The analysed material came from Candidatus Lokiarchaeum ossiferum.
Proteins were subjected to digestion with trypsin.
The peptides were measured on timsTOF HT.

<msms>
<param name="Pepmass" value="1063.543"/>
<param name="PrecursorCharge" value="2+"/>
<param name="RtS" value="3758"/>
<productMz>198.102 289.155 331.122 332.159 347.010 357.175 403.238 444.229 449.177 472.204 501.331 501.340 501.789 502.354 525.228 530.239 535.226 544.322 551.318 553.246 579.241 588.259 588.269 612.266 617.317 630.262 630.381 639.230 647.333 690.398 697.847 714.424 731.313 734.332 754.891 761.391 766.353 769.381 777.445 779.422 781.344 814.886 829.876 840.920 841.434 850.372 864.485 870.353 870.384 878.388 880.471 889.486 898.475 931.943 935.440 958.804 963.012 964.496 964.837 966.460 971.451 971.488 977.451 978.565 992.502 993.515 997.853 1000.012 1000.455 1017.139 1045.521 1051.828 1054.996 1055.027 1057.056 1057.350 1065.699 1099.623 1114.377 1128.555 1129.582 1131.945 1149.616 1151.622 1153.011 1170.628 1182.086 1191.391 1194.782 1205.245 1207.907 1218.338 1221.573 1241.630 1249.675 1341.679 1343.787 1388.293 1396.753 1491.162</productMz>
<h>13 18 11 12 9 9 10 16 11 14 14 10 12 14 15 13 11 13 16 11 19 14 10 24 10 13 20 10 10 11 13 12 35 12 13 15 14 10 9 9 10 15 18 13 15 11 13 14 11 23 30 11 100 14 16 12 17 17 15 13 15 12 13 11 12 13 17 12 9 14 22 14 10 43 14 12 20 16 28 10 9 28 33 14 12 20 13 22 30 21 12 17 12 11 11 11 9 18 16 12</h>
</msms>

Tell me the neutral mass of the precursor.
2125.071 Da; that is (m/z − 1.00728) times 2.

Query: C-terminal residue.
K = lysine.

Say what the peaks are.
331.122 is b4, 501.340 is y4, 612.266 is b7-H2O, 630.262 is b7, 630.381 is y5, 731.313 is b8, 777.445 is y6, 841.434 is y15-NH3 2+, 864.485 is y7, 878.388 is b9, 889.486 is y16-H2O 2+, 898.475 is y16 2+, 963.012 is y17 2+, 977.451 is b10, 1055.027 is precursor-NH3 2+, 1149.616 is y10

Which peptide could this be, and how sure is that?
1. GSGEPTTTFVGDLSFEQILK	high

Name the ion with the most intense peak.
You are looking at y16 2+ at m/z 898.475, which corresponds to the last 16 residues (PTTTFVGDLSFEQILK), charge 2+.

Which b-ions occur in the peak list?
b4, b7, b8, b9 and b10.